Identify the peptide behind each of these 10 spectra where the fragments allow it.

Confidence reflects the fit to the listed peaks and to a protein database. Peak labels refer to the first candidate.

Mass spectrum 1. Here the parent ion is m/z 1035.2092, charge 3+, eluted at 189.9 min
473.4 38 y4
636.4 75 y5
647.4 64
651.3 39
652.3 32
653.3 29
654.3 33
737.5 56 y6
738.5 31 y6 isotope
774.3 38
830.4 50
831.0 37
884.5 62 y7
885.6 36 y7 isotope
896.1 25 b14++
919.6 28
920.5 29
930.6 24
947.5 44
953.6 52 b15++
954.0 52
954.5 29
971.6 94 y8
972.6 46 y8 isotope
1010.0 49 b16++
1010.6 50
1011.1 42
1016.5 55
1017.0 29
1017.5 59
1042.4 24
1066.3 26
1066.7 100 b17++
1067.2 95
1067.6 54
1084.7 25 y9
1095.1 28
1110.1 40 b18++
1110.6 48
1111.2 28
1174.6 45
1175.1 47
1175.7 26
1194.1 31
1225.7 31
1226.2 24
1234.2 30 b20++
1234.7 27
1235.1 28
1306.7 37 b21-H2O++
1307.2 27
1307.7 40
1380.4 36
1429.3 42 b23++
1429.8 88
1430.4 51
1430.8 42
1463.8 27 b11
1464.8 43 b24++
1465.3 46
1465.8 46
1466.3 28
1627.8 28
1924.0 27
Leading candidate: [+304.2054]-NLLSDDDSEGLTLLDLLSFTYQVAR selected as M+1 (prob. 0.80) or [+304.2054]-N[+0.9840]LLSDDDSEGLTLLDLLSFTYQVAR (prob. 0.10)
The 1 Da shift has two readings: isotope or deamidation.

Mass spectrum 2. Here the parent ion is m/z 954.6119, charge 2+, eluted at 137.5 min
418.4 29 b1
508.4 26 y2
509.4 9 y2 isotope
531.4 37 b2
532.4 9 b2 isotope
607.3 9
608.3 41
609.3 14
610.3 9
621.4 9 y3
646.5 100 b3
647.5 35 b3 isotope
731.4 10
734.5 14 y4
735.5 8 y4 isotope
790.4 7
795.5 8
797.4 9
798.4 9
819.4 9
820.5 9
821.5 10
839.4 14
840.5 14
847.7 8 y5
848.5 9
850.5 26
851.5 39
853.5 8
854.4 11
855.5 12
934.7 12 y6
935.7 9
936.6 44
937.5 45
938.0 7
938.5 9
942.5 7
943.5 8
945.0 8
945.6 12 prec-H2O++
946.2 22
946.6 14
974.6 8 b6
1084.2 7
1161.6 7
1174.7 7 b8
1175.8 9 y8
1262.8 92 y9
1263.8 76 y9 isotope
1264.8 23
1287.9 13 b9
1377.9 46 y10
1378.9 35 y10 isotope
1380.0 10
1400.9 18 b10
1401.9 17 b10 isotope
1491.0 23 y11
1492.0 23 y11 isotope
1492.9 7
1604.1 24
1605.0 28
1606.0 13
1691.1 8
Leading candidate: [+304.2054]-LIN[+0.9840]SQISLLIGK[+304.2054] (prob. 0.99)
Elemental formula: C73[13C]14H154N20[15N]2O24
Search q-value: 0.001

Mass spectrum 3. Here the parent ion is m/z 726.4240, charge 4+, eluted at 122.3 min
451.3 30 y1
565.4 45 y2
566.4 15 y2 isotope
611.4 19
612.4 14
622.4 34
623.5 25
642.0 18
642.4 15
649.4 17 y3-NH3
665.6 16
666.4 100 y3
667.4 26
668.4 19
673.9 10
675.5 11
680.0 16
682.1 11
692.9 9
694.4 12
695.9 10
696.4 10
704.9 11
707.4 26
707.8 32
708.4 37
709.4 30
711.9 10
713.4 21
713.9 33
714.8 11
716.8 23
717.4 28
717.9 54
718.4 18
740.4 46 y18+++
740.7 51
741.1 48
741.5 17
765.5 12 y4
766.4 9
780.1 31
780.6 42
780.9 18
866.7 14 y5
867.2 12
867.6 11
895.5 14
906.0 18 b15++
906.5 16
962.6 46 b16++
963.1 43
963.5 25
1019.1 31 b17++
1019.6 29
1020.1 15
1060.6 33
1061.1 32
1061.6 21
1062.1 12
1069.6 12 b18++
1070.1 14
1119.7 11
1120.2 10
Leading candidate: [+304.2054]-VSPPTLVTDSTGTHLILTVTNK[+304.2054] (prob. 0.90)
Elemental formula: C115[13C]14H220N32[15N]2O40

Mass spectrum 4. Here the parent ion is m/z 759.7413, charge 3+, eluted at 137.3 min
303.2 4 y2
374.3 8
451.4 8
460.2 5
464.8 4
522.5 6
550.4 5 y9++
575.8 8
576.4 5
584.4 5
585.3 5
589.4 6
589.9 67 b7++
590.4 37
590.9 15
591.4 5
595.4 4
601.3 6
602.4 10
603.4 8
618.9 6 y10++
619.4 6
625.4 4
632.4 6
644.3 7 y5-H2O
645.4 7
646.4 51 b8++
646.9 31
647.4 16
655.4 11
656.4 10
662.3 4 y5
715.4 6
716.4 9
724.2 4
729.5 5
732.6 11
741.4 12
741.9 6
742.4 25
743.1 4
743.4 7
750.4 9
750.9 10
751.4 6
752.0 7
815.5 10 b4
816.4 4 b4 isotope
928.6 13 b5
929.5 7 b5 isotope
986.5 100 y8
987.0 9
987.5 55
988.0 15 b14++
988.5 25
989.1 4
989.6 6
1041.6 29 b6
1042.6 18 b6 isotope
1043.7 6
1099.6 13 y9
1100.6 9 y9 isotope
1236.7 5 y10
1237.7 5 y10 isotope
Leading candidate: [+304.2054]-AFYEILHLPNLTEEQR (prob. 0.99)
Elemental formula: C97[13C]7H161N26[15N]O30
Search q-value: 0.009

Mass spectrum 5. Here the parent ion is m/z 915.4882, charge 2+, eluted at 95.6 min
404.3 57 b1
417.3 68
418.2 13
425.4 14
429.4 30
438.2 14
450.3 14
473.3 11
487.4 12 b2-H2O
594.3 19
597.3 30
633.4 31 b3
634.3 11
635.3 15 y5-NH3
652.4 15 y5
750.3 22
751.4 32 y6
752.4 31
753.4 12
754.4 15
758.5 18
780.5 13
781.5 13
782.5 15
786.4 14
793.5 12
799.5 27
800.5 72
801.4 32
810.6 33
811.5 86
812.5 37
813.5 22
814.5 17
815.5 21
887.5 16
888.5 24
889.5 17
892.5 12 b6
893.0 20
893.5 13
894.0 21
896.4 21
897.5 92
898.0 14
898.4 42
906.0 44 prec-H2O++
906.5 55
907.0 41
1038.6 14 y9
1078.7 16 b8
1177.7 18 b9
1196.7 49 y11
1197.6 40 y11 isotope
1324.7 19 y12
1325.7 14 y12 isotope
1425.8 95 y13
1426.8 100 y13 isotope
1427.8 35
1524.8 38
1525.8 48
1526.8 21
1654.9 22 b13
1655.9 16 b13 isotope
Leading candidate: [+304.2054]-VTQGTTSVVQSFN[+0.9840]R selected as M+1 (prob. 0.75) or [+304.2054]-VTQGTTSVVQ[+0.9840]SFNR selected as M+1 (prob. 0.15)

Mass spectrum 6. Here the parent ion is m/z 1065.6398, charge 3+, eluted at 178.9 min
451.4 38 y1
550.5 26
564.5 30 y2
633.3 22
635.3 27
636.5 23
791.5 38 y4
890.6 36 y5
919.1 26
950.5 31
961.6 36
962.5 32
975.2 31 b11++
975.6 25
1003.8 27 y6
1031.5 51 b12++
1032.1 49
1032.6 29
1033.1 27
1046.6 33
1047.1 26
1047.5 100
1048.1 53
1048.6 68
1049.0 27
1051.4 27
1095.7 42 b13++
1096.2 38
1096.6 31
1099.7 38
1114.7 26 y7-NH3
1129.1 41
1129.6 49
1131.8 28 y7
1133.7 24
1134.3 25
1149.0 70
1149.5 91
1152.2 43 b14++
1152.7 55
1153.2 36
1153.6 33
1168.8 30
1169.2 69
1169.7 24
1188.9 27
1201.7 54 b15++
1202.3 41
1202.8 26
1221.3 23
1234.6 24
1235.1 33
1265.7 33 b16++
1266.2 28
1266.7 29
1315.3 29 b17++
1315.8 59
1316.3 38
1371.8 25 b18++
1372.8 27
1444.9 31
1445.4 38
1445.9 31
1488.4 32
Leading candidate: [+304.2054]-YLTDDK[+304.2054]LSQYLIQLVQVLK[+304.2054] selected as M+2 (prob. 0.75) or [+304.2054]-YLTDDK[+304.2054]LSQ[+0.9840]YLIQLVQVLK[+304.2054] selected as M+1 (prob. 0.10)
The 1 Da shift has two readings: isotope or deamidation.

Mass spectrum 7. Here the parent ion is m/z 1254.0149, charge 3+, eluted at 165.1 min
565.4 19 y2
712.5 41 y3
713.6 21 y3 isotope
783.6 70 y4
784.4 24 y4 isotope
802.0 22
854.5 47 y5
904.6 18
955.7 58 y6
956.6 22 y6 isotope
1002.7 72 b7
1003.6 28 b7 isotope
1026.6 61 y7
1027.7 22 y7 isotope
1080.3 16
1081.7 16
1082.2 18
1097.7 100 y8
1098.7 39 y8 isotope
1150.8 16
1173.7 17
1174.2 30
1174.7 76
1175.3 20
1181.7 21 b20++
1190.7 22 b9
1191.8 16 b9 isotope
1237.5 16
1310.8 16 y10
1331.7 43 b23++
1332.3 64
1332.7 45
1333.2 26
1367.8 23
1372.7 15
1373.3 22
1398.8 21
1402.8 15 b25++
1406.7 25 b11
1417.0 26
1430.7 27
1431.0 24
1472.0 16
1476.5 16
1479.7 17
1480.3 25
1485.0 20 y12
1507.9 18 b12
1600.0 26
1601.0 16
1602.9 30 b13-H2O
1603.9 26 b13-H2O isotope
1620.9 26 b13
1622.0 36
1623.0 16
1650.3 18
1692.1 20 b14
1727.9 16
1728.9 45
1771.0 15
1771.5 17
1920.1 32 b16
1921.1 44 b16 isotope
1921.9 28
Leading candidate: [+304.2054]-SGLIEVVSTSETIADIQLNSSNVAATAAFNK[+304.2054] selected as M+1 (prob. 0.65) or [+304.2054]-SGLIEVVSTSETIADIQLNSSN[+0.9840]VAATAAFNK[+304.2054] (prob. 0.15) or [+304.2054]-SGLIEVVSTSETIADIQLN[+0.9840]SSNVAATAAFNK[+304.2054] (prob. 0.10)
The 1 Da shift has two readings: isotope or deamidation.

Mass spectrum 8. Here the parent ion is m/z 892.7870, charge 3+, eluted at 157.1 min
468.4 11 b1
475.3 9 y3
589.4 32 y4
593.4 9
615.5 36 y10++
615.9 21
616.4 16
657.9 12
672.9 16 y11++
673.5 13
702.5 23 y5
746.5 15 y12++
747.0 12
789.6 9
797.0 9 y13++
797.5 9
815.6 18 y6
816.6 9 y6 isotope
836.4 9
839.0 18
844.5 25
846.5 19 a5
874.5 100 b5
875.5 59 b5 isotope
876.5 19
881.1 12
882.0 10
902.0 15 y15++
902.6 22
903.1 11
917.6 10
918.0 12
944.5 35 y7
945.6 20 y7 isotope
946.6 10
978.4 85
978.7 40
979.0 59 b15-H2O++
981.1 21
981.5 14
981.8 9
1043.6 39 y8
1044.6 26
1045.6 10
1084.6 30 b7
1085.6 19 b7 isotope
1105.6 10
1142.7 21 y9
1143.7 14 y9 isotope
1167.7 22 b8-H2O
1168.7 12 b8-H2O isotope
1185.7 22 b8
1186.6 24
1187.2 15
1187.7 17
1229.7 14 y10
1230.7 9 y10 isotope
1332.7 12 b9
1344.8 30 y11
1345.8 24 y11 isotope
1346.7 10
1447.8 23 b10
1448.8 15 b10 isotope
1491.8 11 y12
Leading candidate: [+304.2054]-YGFSDPLTFN[+0.9840]SVVELINHYR (prob. 0.98)
Elemental formula: C117[13C]7H182N29[15N]O36
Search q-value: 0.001

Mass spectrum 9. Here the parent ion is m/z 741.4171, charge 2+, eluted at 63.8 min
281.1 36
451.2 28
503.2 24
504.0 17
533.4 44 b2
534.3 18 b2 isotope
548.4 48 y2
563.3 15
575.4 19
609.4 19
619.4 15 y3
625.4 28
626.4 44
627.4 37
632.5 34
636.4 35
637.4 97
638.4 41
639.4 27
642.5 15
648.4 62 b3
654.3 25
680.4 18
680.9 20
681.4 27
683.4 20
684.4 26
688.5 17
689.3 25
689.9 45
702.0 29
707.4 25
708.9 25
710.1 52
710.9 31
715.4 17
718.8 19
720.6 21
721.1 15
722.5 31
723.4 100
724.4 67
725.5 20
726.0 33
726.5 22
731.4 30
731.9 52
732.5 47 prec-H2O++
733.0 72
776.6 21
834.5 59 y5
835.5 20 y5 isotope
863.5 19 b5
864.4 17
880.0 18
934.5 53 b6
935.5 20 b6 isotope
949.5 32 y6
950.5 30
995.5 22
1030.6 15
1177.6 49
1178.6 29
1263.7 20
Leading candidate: [+304.2054]-LN[+0.9840]DSQAPK[+304.2054] (prob. 0.95)
Elemental formula: C50[13C]14H108N16[15N]2O21
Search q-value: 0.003

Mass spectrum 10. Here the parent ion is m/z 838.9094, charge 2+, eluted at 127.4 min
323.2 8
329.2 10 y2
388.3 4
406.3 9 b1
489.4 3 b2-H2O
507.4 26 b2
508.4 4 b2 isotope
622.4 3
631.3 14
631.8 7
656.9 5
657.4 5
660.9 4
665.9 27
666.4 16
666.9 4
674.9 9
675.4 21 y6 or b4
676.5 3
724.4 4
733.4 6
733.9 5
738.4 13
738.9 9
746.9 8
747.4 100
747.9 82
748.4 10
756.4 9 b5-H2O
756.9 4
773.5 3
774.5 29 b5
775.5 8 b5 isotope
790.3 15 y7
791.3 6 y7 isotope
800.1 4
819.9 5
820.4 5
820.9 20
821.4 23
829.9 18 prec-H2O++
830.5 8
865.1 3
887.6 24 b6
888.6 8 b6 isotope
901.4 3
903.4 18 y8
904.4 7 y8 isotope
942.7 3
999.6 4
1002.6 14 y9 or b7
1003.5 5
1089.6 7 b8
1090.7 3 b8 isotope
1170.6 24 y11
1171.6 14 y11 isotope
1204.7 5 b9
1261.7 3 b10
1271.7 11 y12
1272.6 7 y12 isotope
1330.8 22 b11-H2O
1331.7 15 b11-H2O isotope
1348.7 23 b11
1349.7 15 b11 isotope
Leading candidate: [+304.2054]-TTPAVLDSDGSYF (prob. 0.99)
Elemental formula: C68[13C]7H113N16[15N]O26
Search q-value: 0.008

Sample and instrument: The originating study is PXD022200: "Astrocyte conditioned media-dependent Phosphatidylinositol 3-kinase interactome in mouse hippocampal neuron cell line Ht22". Derived from Mus musculus. The study asks which proteins bind neuronal PI3K in response to astrocyte-secreted signals. Conditions of this sample: strain: Ht22; material: cells; extract: PI3K p85 immunoprecipitate; mixed channels: astrocyte conditioned media x3, cell-free media x3, blocking-peptide negative control. Proteins were digested with trypsin. Recorded with CID fragmentation (instrument: Orbitrap Fusion). Low-resolution MS/MS; allow 0.5 m/z on fragment masses.